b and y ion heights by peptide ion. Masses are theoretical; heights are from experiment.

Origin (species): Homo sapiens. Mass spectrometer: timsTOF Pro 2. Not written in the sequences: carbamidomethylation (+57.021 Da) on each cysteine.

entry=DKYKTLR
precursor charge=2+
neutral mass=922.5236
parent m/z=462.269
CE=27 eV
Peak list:
244.129, 36 = b_2
389.251, 69 = y_3
407.193, 40 = b_3
517.346, 79 = y_4
535.287, 44 = b_4
680.409, 100 = y_5
749.419, 16 = b_6
808.504, 17 = y_6

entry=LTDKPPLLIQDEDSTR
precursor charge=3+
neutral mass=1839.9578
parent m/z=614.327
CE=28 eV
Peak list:
330.166, 27 = b_3
363.199, 19 = y_3
383.229, 32 = b_7++
425.681, 42 = y_7++
439.771, 61 = b_8++
458.261, 30 = b_4
478.226, 44 = y_4
482.223, 60 = y_8++
496.313, 22 = b_9++
538.765, 47 = y_9++
555.314, 12 = b_5
560.342, 53 = b_10++
607.268, 53 = y_5
617.856, 31 = b_11++
643.833, 38 = y_11++
652.366, 31 = b_6
682.377, 41 = b_12++
692.359, 44 = y_12++
722.295, 100 = y_6
739.891, 28 = b_13++
756.407, 40 = y_13++
765.451, 35 = b_7
813.920, 47 = y_14++
850.354, 89 = y_7
864.444, 25 = y_15++
878.535, 93 = b_8
963.438, 28 = y_8
991.619, 32 = b_9
1076.522, 28 = y_9

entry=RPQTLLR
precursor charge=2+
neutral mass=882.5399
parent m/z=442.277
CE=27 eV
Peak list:
382.220, 32 = b_3
483.267, 36 = b_4
502.335, 18 = y_4
596.352, 81 = b_5
630.393, 40 = y_5
709.436, 47 = b_6
727.446, 100 = y_6

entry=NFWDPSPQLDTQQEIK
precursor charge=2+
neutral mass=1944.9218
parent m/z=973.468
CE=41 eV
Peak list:
262.119, 28 = b_2
389.239, 29 = y_3
448.198, 39 = b_3
517.298, 36 = y_4
563.225, 100 = b_4
645.357, 34 = y_5
660.278, 28 = b_5
746.404, 21 = y_6
747.310, 34 = b_6
844.362, 46 = b_7
861.431, 25 = y_7
972.421, 33 = b_8
974.515, 35 = y_8
1085.505, 15 = b_9
1102.574, 23 = y_9
1199.627, 23 = y_10
1200.532, 5 = b_10
1286.659, 13 = y_11
1301.580, 5 = b_11
1383.711, 15 = y_12
1429.638, 33 = b_12
1498.738, 27 = y_13

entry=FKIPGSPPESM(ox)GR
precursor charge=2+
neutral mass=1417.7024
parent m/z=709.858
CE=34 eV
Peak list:
276.171, 83 = b_2
389.255, 100 = b_3
630.361, 42 = b_6
692.303, 62 = y_6
789.356, 60 = y_7
824.466, 96 = b_8
876.388, 52 = y_8
933.409, 45 = y_9
953.509, 25 = b_9
1030.462, 99 = y_10
1143.546, 57 = y_11
1271.641, 8 = y_12

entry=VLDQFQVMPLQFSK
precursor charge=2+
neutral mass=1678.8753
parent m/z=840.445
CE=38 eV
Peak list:
234.145, 13 = y_2
328.187, 23 = b_3
381.213, 19 = y_3
456.245, 12 = b_4
509.272, 21 = y_4
603.314, 21 = b_5
622.356, 19 = y_5
719.409, 72 = y_6
731.372, 15 = b_6
830.441, 15 = b_7
850.449, 100 = y_7
949.518, 23 = y_8
961.481, 21 = b_8
1077.576, 31 = y_9
1171.618, 10 = b_10
1224.645, 15 = y_10
1299.677, 3 = b_11
1352.703, 15 = y_11
1467.730, 10 = y_12

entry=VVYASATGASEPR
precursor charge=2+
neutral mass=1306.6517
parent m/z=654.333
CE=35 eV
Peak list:
272.172, 63 = y_2
362.207, 22 = b_3
401.214, 48 = y_3
433.245, 22 = b_4
488.246, 19 = y_4
520.277, 55 = b_5
559.283, 30 = y_5
591.314, 9 = b_6
616.305, 60 = y_6
717.353, 52 = y_7
749.383, 19 = b_8
788.390, 68 = y_8
820.420, 65 = b_9
875.422, 77 = y_9
946.459, 100 = y_10
1109.522, 41 = y_11

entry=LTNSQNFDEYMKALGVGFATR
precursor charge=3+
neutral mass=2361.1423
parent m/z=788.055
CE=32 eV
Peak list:
215.139, 44 = b_2
347.204, 11 = y_3
416.214, 69 = b_4
494.272, 53 = y_4
510.303, 51 = y_10++
544.273, 61 = b_5
551.294, 45 = y_5
575.824, 29 = y_11++
650.362, 67 = y_6
657.355, 65 = y_12++
658.315, 74 = b_6
707.383, 55 = y_7
736.330, 42 = b_12++
771.848, 47 = b_13++
779.390, 89 = y_14++
805.384, 82 = b_7
820.468, 72 = y_8
828.390, 51 = b_14++
852.924, 26 = y_15++
891.505, 70 = y_9
906.435, 74 = b_16++
909.946, 47 = y_16++
920.411, 28 = b_8
973.975, 35 = y_17++
1008.480, 49 = b_18++
1017.491, 100 = y_18++
1019.600, 46 = y_10
1074.513, 98 = y_19++
1094.523, 12 = b_20++
1125.036, 36 = y_20++
1343.557, 83 = b_11

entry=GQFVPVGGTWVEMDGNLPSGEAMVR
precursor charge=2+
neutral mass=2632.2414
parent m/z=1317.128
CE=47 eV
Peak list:
333.156, 24 = b_3
405.228, 100 = y_3
432.224, 84 = b_4
529.277, 44 = b_5
628.345, 36 = b_6
843.436, 41 = b_9

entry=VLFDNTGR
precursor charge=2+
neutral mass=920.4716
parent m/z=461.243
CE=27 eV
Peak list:
213.160, 5 = b_2
232.140, 6 = y_2
333.188, 5 = y_3
447.231, 12 = y_4
475.255, 5 = b_4
562.258, 33 = y_5
709.326, 100 = y_6
822.410, 23 = y_7

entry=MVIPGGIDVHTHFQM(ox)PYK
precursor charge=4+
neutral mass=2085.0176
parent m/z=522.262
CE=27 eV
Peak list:
310.176, 42 = y_2
407.229, 23 = y_3
441.253, 46 = b_4
483.729, 61 = y_7++
510.271, 40 = b_10++
534.253, 17 = y_8++
554.264, 45 = y_4
555.296, 43 = b_6
602.782, 39 = y_9++
652.316, 54 = y_10++
682.323, 43 = y_5
709.830, 51 = y_11++
766.372, 32 = y_12++
794.883, 60 = y_13++
823.393, 50 = y_14++
829.391, 38 = y_6
871.920, 100 = y_15++
966.450, 35 = y_7
1067.498, 49 = y_8
1204.557, 32 = y_9

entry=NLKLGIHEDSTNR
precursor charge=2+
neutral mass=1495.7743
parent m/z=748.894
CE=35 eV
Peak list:
390.210, 53 = y_3
469.313, 78 = b_4
477.242, 79 = y_4
526.335, 100 = b_5
592.269, 64 = y_5
639.419, 51 = b_6
721.311, 39 = y_6
776.478, 13 = b_7
858.370, 47 = y_7
971.454, 47 = y_8
1020.547, 48 = b_9
1028.476, 52 = y_9
1141.560, 56 = y_10

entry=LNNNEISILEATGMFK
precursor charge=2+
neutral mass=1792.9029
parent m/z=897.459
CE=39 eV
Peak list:
228.134, 67 = b_2
342.177, 59 = b_3
456.220, 68 = b_4
482.243, 24 = y_4
585.263, 46 = b_5
654.328, 71 = y_6
698.347, 34 = b_6
783.371, 41 = y_7
785.379, 42 = b_7
896.455, 99 = y_8
898.463, 100 = b_8
1009.539, 59 = y_9
1011.547, 37 = b_9
1096.571, 53 = y_10
1209.655, 26 = y_11
1338.697, 29 = y_12